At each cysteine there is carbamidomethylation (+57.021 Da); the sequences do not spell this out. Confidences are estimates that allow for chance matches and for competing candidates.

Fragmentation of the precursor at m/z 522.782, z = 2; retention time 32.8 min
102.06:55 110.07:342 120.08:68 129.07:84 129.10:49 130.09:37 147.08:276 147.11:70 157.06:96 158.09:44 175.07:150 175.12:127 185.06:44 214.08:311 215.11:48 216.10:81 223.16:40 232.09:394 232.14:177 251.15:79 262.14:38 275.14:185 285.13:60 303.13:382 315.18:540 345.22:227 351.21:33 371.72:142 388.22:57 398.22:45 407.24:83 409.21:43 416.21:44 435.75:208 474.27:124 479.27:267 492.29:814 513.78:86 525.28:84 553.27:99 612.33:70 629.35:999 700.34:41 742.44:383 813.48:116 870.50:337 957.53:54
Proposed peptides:
1) SSGALHFLGR [99%]
PTMs: none; Matched intensity: 94%; Bonds covered: 9 of 9; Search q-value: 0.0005; Measured neutral mass: 1043.549 Da; Residues whose order the peaks leave open: none
Assignments: y1+ +R at 175.12; y2+ +G at 232.14; y3+ +L at 345.22; y4+ +F at 492.29; y5+ +H at 629.35; y5++ at 315.18; y6+ +L at 742.44; y6++ at 371.72; y7+ +A at 813.48; y7++ at 407.24; y8+ +G at 870.50; y8++ at 435.75; y9+ +S at 957.53; y9++ at 479.27; b2+ +SS at 175.07; b3+ +G at 232.09; b4+ +A at 303.13; b5+ +L at 416.21; b6+ +H at 553.27; b7+ +F at 700.34; y1-NH3+ at 158.09; y2-NH3+ at 215.11; y5-NH3+ at 612.33; b2-H2O+ at 157.06; b3-H2O+ at 214.08; b8-H2O++ at 398.22; a2+ at 147.08; a4+ at 275.14; a5+ at 388.22; a6+ at 525.28; precursor-H2O++ at 513.78; int(GA) at 129.07; int(SGA) at 216.10; int(LH-CO) at 223.16; int(LH) at 251.15; int(HF) at 285.13; Imm-H at 110.07; Imm-F at 120.08

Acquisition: Digest: trypsin. The measurements were made on LTQ Orbitrap Elite.